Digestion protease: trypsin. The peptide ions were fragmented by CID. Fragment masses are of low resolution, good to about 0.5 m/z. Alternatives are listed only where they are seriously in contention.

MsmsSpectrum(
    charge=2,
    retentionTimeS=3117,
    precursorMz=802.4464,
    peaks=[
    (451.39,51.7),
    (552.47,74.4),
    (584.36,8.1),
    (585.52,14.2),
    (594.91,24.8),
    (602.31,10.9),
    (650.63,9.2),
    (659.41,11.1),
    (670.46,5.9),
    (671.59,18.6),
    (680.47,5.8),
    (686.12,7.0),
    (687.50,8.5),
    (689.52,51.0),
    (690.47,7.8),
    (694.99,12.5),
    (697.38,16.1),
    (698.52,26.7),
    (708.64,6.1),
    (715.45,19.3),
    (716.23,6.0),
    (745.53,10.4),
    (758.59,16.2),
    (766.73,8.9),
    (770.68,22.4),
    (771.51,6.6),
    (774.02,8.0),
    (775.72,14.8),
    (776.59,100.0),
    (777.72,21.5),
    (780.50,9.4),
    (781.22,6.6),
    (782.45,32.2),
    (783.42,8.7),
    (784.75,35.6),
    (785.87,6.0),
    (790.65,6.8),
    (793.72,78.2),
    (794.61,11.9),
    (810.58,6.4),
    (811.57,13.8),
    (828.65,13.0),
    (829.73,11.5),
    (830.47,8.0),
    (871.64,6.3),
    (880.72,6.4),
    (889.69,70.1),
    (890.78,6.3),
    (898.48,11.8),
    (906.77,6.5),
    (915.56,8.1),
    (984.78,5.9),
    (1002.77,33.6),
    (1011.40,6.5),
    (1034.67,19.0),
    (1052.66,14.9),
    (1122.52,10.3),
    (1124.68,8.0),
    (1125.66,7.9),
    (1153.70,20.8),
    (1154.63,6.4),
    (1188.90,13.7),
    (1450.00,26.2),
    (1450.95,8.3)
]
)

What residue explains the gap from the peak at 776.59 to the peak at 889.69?
The gap is 113.10, which matches leucine or isoleucine (L/I), residue mass 113.08.

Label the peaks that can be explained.
- y1, 451.39
- y2, 552.47
- y3, 689.52
- y4, 776.59
- y5, 889.69
- y6, 1002.77
- y7, 1188.90
- y7++, 594.91
- y8++, 659.41
- y9++, 694.99
- y10++, 745.53
- b5, 602.31
- b6, 715.45
- b7, 828.65
- b8, 915.56
- b9, 1052.66
- b10, 1153.70
- y3-H2O, 671.59
- y4-H2O, 758.59
- y5-H2O, 871.64
- y6-H2O, 984.78
- y8-H2O++, 650.63
- y9-H2O++, 686.12
- b5-H2O, 584.36
- b6-H2O, 697.38
- b6-NH3, 698.52
- b7-H2O, 810.58
- b7-NH3, 811.57
- b8-NH3, 898.48
- b9-H2O, 1034.67
- a6, 687.50
- p-H2O++, 793.72
- y3 13C, 690.47
- y4 13C, 777.72
- y5 13C, 890.78
- b10 13C, 1154.63

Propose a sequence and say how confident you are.
NTAEWLLSHTK[TMTpro] 99%

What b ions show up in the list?
b5, b6, b7, b8, b9 and b10.

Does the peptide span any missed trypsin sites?
No missed cleavages.

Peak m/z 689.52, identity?
Ion y3 is the peak at m/z 689.52: the last 3 residues (HTK), charge 1+.

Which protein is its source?
Purine nucleoside phosphorylase (PNP, P00491), residues 12 to 22.